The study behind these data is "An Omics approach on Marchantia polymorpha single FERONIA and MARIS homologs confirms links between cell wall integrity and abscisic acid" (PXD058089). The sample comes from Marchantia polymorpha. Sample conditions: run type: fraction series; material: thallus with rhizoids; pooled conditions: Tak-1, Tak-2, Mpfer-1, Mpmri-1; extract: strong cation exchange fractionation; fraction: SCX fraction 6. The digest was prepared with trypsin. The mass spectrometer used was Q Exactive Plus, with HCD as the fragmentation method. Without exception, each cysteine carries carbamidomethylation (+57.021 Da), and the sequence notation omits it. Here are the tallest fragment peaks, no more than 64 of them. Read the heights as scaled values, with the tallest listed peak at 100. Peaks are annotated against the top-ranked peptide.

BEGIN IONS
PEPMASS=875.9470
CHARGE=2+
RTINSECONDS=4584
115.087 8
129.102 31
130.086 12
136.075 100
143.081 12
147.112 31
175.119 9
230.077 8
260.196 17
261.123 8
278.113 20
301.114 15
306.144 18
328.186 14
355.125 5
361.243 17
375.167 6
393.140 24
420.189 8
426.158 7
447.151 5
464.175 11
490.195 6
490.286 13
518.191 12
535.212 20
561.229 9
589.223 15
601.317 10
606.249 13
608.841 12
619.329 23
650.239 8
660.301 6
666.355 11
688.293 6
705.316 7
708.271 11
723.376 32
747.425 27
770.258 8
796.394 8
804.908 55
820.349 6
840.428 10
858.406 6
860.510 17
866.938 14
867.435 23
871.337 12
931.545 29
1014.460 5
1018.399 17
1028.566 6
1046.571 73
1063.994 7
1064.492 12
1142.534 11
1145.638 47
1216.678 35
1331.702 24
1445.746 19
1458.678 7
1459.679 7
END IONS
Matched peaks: 147.112 (y1+) | 260.196 (y2+) | 361.243 (y3+) | 490.286 (y4+) | 619.329 (y5+) | 747.425 (y6+) | 860.510 (y7+) | 931.545 (y8+) | 1046.571 (y9+) | 1145.638 (y10+) | 1216.678 (y11+) | 608.841 (y11++) | 1331.702 (y12+) | 666.355 (y12++) | 1445.746 (y13+) | 723.376 (y13++) | 804.908 (y14++) | 840.428 (y15++) | 143.081 (b2+) | 306.144 (b3+) | 420.189 (b4+) | 535.212 (b5+) | 606.249 (b6+) | 705.316 (b7+) | 820.349 (b8+) | 129.102 (y1-H2O+) | 130.086 (y1-NH3+) | 601.317 (y5-H2O+) | 1028.566 (y9-H2O+) | 796.394 (y14-NH3++) | 518.191 (b5-NH3+) | 589.223 (b6-NH3+) | 688.293 (b7-NH3+) | 115.087 (a2+) | 866.938 (precursor-H2O++) | 867.435 (precursor-NH3++) | 230.077 (int(ND)) | 278.113 (int(YN)) | 301.114 (int(NDA)) | 393.140 (int(YND)) | 464.175 (int(AYND)) | 136.075 (imm Y)
Putative peptide: AAYNDAVDALKEETLK (confident, 99%)
Monoisotopic mass: 1749.8785 Da
Intensity explained: 83%
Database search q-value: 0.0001
Observed mass: 1749.879 Da
Order not fixed by the main ion series: none